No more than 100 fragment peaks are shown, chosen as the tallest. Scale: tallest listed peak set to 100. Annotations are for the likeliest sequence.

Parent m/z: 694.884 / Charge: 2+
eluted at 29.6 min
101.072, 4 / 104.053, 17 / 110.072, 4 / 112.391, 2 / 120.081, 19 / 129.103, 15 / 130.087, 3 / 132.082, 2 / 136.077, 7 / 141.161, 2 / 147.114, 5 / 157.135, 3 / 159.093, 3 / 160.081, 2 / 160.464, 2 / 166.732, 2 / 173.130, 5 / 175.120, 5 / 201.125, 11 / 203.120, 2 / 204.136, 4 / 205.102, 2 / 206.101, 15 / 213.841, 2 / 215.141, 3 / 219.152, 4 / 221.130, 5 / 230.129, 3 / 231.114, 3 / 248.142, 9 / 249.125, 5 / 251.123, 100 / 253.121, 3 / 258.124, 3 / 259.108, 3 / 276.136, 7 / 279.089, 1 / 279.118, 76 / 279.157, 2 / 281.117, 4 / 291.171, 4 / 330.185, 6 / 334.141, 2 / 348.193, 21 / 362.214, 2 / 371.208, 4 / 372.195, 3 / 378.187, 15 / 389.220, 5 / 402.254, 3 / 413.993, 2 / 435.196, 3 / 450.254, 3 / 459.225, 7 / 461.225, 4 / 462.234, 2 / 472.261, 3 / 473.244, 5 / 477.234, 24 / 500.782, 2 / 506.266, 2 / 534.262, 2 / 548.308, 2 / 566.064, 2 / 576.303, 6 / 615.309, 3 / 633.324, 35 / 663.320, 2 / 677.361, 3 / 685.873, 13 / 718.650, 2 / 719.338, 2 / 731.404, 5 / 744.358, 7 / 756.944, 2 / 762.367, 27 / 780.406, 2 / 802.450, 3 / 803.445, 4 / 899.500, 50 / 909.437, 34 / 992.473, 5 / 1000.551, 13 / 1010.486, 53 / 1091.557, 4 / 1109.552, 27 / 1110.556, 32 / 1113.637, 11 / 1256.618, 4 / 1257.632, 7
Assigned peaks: y1 = 175.120, y4 = 402.254, y7 = 731.404, y8 = 802.450, y9 = 899.500, y9++ = 450.254, y10 = 1000.551, y10++ = 500.782, y11 = 1113.637, b2 = 276.136, b3 = 389.220, b2-H2O = 258.124, b2-NH3 = 259.108, b3-H2O = 371.208, b3-NH3 = 372.195, b4-H2O = 472.261, b4-NH3 = 473.244, a1 = 101.072, a2 = 248.142, precursor-H2O++ = 685.873, Imm-F = 120.081
Putative peptide: QFLTPASIEAGVR, probability 99%
Modified residues: none | Formula: C62H101N17O19 | Backbone bonds with an ion: 7 of 12 | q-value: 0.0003 | From protein: Lytic murein transglycosylase (C3Y92_17250, A0A4P6HQA3) | Residues: 120-132 | Residues whose order the peaks leave open: Q1-F2, S7-E9, A10-V12
Likely interfering peptide: MFVTFEGVEGSGK [z=2] - y1 = 147.114, y2 = 204.136, b2 = 279.118, y3 = 291.171, y4 = 348.193, b3 = 378.187, y5 = 477.234, y6 = 576.303, y7 = 633.324, y8 = 762.367, y9 = 909.437, y10 = 1010.486, y11 = 1109.552, y12 = 1256.618

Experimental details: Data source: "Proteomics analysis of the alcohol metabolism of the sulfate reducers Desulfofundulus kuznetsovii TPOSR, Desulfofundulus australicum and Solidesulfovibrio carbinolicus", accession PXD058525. Sample conditions: material: cells; genotype: wild type; treatment: electron donor: ethanol; dose: 20 mM; medium: sulfate basal medium with cobalt and vitamin B12; time: mid-exponential phase. The peptides come from proteins digested with trypsin. The spectra come from Orbitrap Exploris 480, and fragmentation was by HCD.